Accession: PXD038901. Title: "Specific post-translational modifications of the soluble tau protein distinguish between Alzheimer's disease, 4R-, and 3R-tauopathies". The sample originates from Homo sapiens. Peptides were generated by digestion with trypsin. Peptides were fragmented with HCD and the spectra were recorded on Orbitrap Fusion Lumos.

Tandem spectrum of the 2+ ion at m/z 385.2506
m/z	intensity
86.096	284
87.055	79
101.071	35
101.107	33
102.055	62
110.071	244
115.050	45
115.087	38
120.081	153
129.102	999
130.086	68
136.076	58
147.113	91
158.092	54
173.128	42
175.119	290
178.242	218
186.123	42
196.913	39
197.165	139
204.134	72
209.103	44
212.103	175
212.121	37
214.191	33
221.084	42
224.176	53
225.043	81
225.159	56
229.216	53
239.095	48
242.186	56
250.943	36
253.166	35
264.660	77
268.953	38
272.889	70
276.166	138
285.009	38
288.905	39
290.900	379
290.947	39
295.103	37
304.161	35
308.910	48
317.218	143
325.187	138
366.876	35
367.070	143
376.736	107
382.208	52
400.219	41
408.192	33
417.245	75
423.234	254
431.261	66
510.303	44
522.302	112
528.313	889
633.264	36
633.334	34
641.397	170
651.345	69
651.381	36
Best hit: KLPNLGK, 0.99
Precursor mass error: +1.1 ppm; Explained intensity: 48%; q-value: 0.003; Source protein: Creatine kinase B-type (CKB, P12277); Position in protein: 298-304; Organism: Homo sapiens; Measured neutral mass: 768.487 Da; Cleavage: one end was not made by the enzyme
Peak assignments:
* 147.113 = y1
* 204.134 = y2
* 317.218 = y3
* 431.261 = y4
* 528.313 = y5
* 264.660 = y5^2
* 641.397 = y6
* 242.186 = b2
* 129.102 = y1-H2O
* 130.086 = y1-NH3
* 186.123 = y2-H2O
* 224.176 = b2-H2O
* 225.159 = b2-NH3
* 101.107 = a1
* 214.191 = a2
* 376.736 = parent-NH3^2
* 325.187 = int(LPN)
* 382.208 = int(PNLG)
* 86.096 = immonium L/I
* 87.055 = immonium N